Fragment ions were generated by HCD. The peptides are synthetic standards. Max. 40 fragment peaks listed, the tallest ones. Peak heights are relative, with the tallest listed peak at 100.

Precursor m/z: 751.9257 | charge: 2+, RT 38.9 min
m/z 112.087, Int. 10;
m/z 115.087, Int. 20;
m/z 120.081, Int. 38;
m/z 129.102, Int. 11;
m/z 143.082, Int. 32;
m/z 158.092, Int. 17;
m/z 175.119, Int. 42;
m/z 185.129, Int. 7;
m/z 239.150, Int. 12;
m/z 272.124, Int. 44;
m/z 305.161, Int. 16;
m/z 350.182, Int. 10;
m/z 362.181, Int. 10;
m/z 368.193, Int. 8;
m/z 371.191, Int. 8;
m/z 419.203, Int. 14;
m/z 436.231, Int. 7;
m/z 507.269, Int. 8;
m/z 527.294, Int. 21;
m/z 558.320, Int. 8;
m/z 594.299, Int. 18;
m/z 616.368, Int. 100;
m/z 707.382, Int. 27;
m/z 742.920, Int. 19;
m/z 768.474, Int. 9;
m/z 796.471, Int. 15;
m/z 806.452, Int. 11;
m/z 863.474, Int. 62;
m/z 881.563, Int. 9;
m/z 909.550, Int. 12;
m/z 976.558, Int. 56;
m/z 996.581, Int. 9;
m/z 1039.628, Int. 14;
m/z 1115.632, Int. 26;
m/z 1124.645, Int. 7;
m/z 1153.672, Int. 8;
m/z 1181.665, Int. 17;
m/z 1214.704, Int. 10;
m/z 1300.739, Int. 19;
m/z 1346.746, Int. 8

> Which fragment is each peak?
175.119,y1+ +R
436.231,y4+ +GGF
507.269,y5+ +A
594.299,y6+ +S
707.382,y7+ +L
806.452,y8+ +V
863.474,y9+ +G
976.558,y10+ +L
616.368,y12++ +VR
143.082,b2+ +AA
272.124,b3+ +E
371.191,b4+ +V
527.294,b5+ +R
796.471,b8+ +LGV
909.550,b9+ +L
996.581,b10+ +S
1124.645,b12+ +AG
1181.665,b13+ +G
158.092,y1-NH3+
305.161,y2-NH3+
362.181,y3-NH3+
419.203,y4-NH3+
1115.632,y11-NH3+
558.320,y11-NH3++
1214.704,y12-NH3+
115.087,a2+
768.474,a8+
881.563,a9+
1153.672,a13+
742.920,prec-H2O++
112.087,R-NH3 immonium
120.081,F immonium

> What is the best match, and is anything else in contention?
AAEVRLGVLSAGGFR
Assignment confidence: firm